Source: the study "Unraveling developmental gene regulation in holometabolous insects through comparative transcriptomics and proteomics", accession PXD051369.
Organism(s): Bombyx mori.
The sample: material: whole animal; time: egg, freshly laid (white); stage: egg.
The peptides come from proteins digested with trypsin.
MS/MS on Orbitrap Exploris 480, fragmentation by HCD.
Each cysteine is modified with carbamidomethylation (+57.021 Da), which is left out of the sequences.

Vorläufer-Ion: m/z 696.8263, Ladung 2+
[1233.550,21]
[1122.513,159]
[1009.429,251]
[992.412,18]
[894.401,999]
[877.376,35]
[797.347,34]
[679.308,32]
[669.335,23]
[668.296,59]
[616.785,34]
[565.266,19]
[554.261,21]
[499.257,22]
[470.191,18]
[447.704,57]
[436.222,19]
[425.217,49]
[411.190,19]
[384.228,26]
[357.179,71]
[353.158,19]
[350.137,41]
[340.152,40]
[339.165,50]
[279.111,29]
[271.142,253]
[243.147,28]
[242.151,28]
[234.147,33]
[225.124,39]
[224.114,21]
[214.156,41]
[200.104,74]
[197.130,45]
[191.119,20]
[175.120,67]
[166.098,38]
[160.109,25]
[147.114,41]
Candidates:
1) AAQLDPENESYR: 99%
Theoretical neutral mass: 1391.6317 Da
Precursor error: +4.5 ppm
Explained intensity: 78%
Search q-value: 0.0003
Annotation:
| m/z | ion |
|---|---|
| 894.401 | y7+ |
| 271.142 | b3+ |
| 1009.429 | y8+ |
| 1122.513 | y9+ |
| 200.104 | AQ internal |
| 357.179 | QLD internal |
| 175.120 | y1+ |
| 447.704 | y7++ |
| 425.217 | y3+ |
| 214.156 | QL-CO internal |
| 877.376 | y7-NH3+ |
| 616.785 | y10-H2O++ |
| 797.347 | y6+ |
| 242.151 | QL internal |
| 243.147 | a3+ |
| 384.228 | b4+ |
| 499.257 | b5+ |
| 1233.550 | y10-NH3+ |
| 554.261 | y4+ |
| 470.191 | PENE internal |